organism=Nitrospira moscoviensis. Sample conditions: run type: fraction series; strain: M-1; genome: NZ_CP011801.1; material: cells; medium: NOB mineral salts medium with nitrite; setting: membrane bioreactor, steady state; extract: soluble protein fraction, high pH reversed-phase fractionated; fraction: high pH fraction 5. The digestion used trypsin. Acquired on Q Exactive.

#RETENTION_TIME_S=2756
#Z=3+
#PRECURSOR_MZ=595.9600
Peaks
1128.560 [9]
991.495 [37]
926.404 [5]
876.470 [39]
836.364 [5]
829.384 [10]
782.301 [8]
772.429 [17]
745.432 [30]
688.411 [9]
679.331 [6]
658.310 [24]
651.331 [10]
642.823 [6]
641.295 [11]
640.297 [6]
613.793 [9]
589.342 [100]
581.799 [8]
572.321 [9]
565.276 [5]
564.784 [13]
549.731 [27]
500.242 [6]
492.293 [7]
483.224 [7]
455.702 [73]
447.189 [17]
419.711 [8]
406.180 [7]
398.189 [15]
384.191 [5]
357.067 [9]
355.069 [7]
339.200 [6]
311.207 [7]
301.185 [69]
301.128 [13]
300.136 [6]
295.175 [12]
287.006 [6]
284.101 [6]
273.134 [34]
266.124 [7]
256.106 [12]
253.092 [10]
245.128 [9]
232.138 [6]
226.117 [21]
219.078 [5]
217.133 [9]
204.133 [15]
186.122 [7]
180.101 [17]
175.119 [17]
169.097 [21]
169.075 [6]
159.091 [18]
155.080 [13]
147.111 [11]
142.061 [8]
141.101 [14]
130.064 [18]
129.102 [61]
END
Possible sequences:
#1 KGGGEASAHDMGVPFLGR, very strong
PTMs: none | Monoisotopic mass: 1784.8628 Da | Precursor error: -2.6 ppm | Explained intensity: 55% | Source protein: Iron-sulfur cluster carrier protein (nubp, A0A0K2GGU8) | Location: 244-261 | Residues the ladder does not order: G3-E5, S7-A8, F15-L16
Fragment assignments: b(2)-NH3 = 169.097, y(1) = 175.119, b(2) = 186.122, PF-CO internal = 217.133, b(3)-NH3 = 226.117, y(2) = 232.138, PF internal = 245.128, HD internal = 253.092, y(5)++ = 295.175, b(9)++ = 398.189, b(10)-NH3++ = 447.189, b(10)++ = 455.702, b(6)-NH3 = 483.224, y(4) = 492.293, b(6) = 500.242, b(12)++ = 549.731, y(10)++ = 564.784, y(5)-NH3 = 572.321, y(5) = 589.342, b(8)-H2O = 640.297, b(8)-NH3 = 641.295, b(8) = 658.310, y(13)++ = 679.331, y(6) = 688.411, y(7) = 745.432, y(17)++ = 829.384, y(8) = 876.470, y(9) = 991.495, y(10) = 1128.560